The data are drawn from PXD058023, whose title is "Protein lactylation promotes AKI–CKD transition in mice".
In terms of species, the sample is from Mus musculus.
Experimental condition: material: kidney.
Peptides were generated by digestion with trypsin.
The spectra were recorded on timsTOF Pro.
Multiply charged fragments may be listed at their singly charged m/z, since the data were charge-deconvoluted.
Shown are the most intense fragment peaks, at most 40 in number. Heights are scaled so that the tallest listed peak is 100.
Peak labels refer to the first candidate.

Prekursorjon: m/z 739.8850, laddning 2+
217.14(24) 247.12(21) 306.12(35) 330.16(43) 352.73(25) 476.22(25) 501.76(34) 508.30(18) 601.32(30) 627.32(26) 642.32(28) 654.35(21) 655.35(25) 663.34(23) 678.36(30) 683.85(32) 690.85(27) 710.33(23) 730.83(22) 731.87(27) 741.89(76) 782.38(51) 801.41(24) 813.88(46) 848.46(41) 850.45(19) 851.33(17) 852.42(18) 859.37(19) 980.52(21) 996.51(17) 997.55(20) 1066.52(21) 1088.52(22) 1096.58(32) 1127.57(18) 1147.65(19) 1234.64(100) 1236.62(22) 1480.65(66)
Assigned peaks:
mz,ion
678.36,y6
848.46,y8 +VA
1234.64,y11 +GDK(hib)
801.41,b7
1088.52,b10 +SEA
601.32,b11++ +L
217.14,a2
Match: IMGDK(hib)VASEALMK - 0.40
Neutral mass: 1477.755 Da